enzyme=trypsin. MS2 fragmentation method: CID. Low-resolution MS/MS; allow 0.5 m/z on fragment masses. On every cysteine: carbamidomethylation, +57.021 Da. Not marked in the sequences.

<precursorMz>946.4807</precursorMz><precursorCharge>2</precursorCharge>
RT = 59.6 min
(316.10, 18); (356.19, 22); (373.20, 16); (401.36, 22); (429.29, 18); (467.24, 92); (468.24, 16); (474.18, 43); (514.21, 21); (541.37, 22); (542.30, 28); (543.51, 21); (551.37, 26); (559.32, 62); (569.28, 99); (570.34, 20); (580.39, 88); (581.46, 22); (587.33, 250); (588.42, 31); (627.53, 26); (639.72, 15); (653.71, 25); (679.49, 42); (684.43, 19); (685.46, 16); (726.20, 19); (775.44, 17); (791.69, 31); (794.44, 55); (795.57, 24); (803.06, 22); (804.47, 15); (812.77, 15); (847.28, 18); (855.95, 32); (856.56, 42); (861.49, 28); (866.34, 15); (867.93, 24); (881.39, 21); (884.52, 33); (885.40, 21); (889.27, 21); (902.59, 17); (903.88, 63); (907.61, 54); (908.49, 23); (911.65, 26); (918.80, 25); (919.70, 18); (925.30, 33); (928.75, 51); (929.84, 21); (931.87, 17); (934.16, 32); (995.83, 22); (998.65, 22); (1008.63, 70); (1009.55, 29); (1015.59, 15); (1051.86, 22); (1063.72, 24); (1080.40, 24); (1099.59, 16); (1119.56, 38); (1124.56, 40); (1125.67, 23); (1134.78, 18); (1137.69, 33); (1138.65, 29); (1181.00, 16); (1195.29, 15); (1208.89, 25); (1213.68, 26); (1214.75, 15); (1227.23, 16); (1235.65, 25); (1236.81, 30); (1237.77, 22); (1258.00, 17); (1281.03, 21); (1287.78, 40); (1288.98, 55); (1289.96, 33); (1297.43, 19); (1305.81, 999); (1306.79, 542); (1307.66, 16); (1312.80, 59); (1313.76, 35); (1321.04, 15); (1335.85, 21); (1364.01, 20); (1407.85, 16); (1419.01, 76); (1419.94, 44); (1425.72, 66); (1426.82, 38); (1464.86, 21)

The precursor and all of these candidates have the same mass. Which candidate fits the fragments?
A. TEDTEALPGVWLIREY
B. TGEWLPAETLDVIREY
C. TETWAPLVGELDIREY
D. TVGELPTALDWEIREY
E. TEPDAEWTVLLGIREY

(B)
Matched b and y ion counts: 6 for A, 23 for B, 6 for C, 6 for D and 8 for E.

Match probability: 99%
Explained peaks: 467.24 y3, 468.24 y3 isotope, 474.18 b4, 559.32 a5, 569.28 b5-H2O or y9++, 580.39 y4, 581.46 y4 isotope, 587.33 b5, 588.42 b5 isotope, 679.49 y5, 794.44 y6, 795.57 y6 isotope, 884.52 b8, 885.40 b8 isotope, 907.61 y7, 908.49 y7 isotope, 1008.63 y8, 1009.55 y8 isotope, 1119.56 y9-H2O, 1137.69 y9, 1138.65 y9 isotope, 1213.68 b11, 1214.75 b11 isotope, 1287.78 y11-H2O, 1305.81 y11, 1306.79 y11 isotope, 1312.80 b12, 1313.76 b12 isotope, 1425.72 b13, 1426.82 b13 isotope